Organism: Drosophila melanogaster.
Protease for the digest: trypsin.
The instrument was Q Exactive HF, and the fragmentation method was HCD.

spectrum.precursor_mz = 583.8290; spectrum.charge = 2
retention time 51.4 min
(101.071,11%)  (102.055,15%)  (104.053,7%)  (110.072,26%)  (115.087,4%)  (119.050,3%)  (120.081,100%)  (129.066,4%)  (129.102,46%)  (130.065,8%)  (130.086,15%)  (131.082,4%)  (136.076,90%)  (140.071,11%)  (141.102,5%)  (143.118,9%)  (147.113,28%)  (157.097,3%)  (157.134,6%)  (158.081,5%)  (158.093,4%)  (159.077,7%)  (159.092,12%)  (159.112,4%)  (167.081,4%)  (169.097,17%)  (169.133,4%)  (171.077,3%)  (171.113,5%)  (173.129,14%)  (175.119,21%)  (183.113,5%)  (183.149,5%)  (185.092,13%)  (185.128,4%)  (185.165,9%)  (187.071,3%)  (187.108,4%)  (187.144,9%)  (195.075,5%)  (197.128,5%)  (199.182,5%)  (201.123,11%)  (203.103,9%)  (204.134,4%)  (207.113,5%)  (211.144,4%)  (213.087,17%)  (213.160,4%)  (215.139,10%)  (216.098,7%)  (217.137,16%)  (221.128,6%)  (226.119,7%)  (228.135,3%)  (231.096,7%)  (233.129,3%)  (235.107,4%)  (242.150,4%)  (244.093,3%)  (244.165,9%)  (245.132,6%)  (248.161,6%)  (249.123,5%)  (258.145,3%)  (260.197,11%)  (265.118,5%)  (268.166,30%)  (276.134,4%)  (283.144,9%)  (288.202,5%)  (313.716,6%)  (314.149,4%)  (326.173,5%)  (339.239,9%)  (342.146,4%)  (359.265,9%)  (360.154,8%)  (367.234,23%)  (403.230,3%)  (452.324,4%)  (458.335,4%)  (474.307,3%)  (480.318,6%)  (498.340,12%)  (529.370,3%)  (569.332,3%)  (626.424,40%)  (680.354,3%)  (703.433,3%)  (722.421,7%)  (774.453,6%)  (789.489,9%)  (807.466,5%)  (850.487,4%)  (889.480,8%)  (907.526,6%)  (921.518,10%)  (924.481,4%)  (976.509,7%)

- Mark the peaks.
  147.113 is y1+, 260.197 is y2+, 359.265 is y3+, 458.335 is y4+, 529.370 is y5+, 626.424 is y6+, 313.716 is y6++, 789.489 is y7+, 231.096 is b2+, 129.102 is y1-H2O+, 130.086 is y1-NH3+, 213.087 is b2-H2O+, 360.154 is b3-H2O+, 102.055 is a1+, 203.103 is a2+, 268.166 is int. PAV, 367.234 is int. PAVV, 480.318 is int. PAVVL, 120.081 is immonium F, 136.076 is immonium Y

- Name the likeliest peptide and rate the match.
  ETFYPAVVLK (high)

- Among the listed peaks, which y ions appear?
  y1, y2, y3, y4, y5, y6 and y7.

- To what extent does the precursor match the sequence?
  The theoretical value, m/z 583.8264, yields a relative error of +4.4 ppm.

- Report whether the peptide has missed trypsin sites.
  No.

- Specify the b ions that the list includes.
  b2.